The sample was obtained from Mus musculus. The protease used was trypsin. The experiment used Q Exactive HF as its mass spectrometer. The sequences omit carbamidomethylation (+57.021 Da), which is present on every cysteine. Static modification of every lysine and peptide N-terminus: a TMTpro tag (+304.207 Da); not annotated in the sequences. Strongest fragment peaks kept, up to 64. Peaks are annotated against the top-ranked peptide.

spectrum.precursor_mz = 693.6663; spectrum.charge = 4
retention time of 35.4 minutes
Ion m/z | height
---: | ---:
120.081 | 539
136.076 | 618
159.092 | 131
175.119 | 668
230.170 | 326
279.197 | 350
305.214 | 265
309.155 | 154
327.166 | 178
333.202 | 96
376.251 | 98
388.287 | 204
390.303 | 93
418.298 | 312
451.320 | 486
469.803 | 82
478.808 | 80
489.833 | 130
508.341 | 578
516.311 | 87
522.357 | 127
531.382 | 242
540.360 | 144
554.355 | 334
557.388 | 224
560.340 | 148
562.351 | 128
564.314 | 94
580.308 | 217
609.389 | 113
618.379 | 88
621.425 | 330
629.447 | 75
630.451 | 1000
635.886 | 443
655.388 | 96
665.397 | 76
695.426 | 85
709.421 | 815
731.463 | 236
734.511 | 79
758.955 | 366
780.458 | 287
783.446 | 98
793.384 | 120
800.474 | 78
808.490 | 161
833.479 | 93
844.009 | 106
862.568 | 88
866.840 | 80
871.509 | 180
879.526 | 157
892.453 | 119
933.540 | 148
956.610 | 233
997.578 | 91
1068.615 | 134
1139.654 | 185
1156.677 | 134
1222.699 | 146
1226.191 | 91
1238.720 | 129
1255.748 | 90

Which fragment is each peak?
175.119: y1, 557.388: y4, 279.197: y4²⁺, 800.474: y6, 1156.677: y10, 1255.748: y11, 418.298: b1, 489.833: b3²⁺, 554.355: b4²⁺, 635.886: b5²⁺, 709.421: b6²⁺, 758.955: b7²⁺, 808.490: b8²⁺, 844.009: b9²⁺, 879.526: b10²⁺, 540.360: y4-NH3, 655.388: y5-NH3, 783.446: y6-NH3, 997.578: y8-NH3, 1068.615: y9-NH3, 1139.654: y10-NH3, 1238.720: y11-NH3, 390.303: a1, 120.081: immonium F, 136.076: immonium Y, 305.214: cleaved tag

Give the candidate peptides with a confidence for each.
LKQEYFVVAATLQDIIRR
Match confidence: almost certain

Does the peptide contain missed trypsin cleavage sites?
Missed sites: 2, after K2 and R17.

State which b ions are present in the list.
b1, b3, b4, b5, b6, b7, b8, b9 and b10.

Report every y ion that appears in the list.
y1, y4, y6, y10 and y11.

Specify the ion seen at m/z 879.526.
m/z 879.526 is identified as b10²⁺, representing the first 10 residues (LKQEYFVVAA), charge 2+.